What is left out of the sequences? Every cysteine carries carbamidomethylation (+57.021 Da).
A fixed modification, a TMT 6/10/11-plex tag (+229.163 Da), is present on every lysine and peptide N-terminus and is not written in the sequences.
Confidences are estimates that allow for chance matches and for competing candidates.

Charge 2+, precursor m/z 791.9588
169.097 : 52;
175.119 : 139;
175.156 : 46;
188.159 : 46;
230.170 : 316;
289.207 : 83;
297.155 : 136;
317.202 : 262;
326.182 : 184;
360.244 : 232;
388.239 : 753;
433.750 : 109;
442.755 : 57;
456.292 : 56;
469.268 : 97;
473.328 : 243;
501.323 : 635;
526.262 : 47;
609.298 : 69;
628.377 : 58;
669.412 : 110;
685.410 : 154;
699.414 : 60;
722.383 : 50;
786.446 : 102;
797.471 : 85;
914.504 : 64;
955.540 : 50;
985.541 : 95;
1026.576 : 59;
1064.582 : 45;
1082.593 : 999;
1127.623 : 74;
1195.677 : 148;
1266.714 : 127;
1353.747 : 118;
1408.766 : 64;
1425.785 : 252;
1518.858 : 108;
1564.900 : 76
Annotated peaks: y1 = 175.119 | y4 = 456.292 | y6 = 628.377 | y7 = 699.414 | y8 = 786.446 | y9 = 914.504 | y10 = 985.541 | y11 = 1082.593 | y12 = 1195.677 | y13 = 1266.714 | b1 = 317.202 | b2 = 388.239 | b3 = 501.323 | b5 = 669.412 | b6 = 797.471 | b8 = 955.540 | b9 = 1026.576 | b10 = 1127.623 | y3-NH3 = 326.182 | y11-H2O = 1064.582 | a1 = 289.207 | a2 = 360.244 | a3 = 473.328 | internal PA = 169.097 | internal PAQ = 297.155 | internal PAQSAA = 526.262 | tag ion = 230.170
Likeliest peptide: SALPAQSAATLPAR - confident, 99%
Modifications: only the fixed ones; Elemental formula: C66[13C]4H120N19[15N]O21; Precursor mass error: -0.7 ppm; Matched intensity: 81%; Cleavages seen: 11 of 13; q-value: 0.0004; Protein match: Spectrin beta chain, non-erythrocytic 1 (Sptbn1, Q62261); Order not fixed by the main ion series: L11-A13

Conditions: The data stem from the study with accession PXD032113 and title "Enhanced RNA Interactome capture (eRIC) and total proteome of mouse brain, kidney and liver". The sample was prepared from Mus musculus. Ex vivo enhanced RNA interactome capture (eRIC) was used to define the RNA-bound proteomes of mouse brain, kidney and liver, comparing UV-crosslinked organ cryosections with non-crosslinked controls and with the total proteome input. Sample details: strain: C57BL/6J; genotype: wild type. The proteins were cleaved with trypsin. Run on Orbitrap Fusion Lumos.